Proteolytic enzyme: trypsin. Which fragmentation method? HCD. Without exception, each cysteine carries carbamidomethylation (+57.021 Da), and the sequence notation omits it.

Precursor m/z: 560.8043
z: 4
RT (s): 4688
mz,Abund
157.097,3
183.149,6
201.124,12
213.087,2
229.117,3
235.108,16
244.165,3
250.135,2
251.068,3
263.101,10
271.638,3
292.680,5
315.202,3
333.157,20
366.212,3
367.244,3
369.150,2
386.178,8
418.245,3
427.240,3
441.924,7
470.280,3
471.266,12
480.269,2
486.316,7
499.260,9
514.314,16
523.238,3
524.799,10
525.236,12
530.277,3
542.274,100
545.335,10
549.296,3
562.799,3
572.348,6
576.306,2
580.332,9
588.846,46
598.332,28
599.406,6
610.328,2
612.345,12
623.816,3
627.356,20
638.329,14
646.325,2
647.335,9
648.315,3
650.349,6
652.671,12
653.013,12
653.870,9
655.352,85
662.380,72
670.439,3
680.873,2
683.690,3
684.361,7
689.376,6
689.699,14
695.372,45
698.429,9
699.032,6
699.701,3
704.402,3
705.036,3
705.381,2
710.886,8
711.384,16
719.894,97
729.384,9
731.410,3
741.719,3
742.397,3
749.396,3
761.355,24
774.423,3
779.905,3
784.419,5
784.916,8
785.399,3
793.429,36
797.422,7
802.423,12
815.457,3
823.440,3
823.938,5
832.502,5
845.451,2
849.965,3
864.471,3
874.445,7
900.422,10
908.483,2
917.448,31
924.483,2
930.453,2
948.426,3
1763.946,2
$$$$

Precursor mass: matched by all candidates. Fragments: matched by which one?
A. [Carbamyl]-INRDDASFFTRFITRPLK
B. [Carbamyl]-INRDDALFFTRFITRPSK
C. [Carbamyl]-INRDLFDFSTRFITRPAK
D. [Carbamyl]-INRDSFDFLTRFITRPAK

The answer is [Carbamyl]-INRDLFDFSTRFITRPAK, option C.

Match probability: 99%
Annotated peaks: b4 at 542.274; y12²⁺ at 719.894; b5 at 655.352; y11²⁺ at 662.380; y10²⁺ at 588.846; y17³⁺ at 695.372; y13²⁺ at 793.429; b7 at 917.448; a5 at 627.356; y12-NH3²⁺ at 711.384; internal-FS at 235.108; b5-NH3 at 638.329; y2-NH3 at 201.124; b4-NH3 at 525.236; b6 at 802.423; y9²⁺ at 545.335; internal-FD at 263.101; b7-NH3 at 900.422; y10-NH3²⁺ at 580.332; y11-NH3²⁺ at 653.870; internal-NRDL at 499.260; internal-NRD at 386.178; y12-H2O²⁺ at 710.886; y13-NH3²⁺ at 784.916; y11³⁺ at 441.924; y5 at 572.348; b6-H2O at 784.419; y7 at 832.502; b1 at 157.097; y3 at 315.202; b6-NH3 at 785.399; b3 at 427.240; y14²⁺ at 849.965; internal-DL at 229.117; a6 at 774.423; b4²⁺ at 271.638; y12³⁺ at 480.269